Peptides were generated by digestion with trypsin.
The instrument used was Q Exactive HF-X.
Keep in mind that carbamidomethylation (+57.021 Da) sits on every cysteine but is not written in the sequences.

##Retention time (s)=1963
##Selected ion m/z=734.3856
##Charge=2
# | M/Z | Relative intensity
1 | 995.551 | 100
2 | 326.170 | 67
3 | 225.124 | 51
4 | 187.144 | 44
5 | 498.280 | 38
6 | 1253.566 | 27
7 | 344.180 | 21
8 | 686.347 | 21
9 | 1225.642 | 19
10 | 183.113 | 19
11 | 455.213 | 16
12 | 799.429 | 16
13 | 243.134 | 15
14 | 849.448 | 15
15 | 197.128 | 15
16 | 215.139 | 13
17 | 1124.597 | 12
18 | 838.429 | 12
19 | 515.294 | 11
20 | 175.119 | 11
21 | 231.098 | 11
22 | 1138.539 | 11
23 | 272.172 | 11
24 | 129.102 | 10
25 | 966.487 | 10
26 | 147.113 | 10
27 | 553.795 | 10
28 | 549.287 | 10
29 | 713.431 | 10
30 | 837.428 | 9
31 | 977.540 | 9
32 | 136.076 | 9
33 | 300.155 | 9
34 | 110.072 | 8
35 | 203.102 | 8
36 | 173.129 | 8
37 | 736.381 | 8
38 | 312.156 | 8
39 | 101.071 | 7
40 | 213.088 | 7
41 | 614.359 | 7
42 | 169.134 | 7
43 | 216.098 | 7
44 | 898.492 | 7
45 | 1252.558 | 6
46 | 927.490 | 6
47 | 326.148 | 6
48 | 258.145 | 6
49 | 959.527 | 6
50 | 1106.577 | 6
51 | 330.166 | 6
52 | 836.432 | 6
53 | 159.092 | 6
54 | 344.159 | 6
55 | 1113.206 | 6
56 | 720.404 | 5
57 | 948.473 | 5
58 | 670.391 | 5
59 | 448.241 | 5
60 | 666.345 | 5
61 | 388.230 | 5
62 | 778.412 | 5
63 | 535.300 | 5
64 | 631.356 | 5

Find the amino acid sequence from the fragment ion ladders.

The precursor appears at m/z 734.3856 with charge 2+; its neutral mass is 1466.757 Da.

Start at 19.018 (water plus a proton) and follow the y series from the C-terminus:
y1 147.113: +128.095 = K
y? 448.241: +301.128 = an open gap
y? 549.287: +101.046 = T
y? 686.347: +137.060 = H
y? 799.429: +113.082 = L/I
y? 898.492: +99.063 = V
y? 995.551: +97.059 = P
y? 1124.597: +129.046 = E
y? 1225.642: +101.045 = T
The gap from the last y ion to the whole peptide (MH+) is 242.12, which corresponds to perhaps E + L/I, or K + N (order unknown)

b ladder from the N-terminus, baseline proton = 1.007:
b2 243.134: +242.127 = perhaps E + L/I, or K + N (order unknown)
b3 344.180: +101.046 = T

These steps get as far as <242.127>TEPVLHT<301.128>K, leaving the gaps open. Any L could be I.

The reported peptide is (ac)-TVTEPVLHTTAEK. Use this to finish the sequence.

242.127 = (ac)-TV (calculated 242.127)
301.128 = TAE (calculated 301.127)
Calculated mass 1466.762 Da; observed 1466.757 Da.

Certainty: 0.99
Assigned peaks: 110.072 immonium H | 129.102 y(1)-H2O | 147.113 y(1) | 169.134 int PV-CO | 197.128 int PV | 203.102 int TT | 213.088 int TE-H2O | 215.139 a(2) | 225.124 b(2)-H2O | 231.098 int TE | 243.134 b(2) | 258.145 y(2)-H2O | 326.170 b(3)-H2O | 330.166 y(3)-NH3 | 344.180 b(3) | 448.241 y(4) | 455.213 b(4)-H2O | 498.280 y(9)++ | 549.287 y(5) | 553.795 y(10)-H2O++ | 686.347 y(6) | 799.429 y(7) | 898.492 y(8) | 977.540 y(9)-H2O | 995.551 y(9) | 1106.577 y(10)-H2O | 1124.597 y(10) | 1225.642 y(11)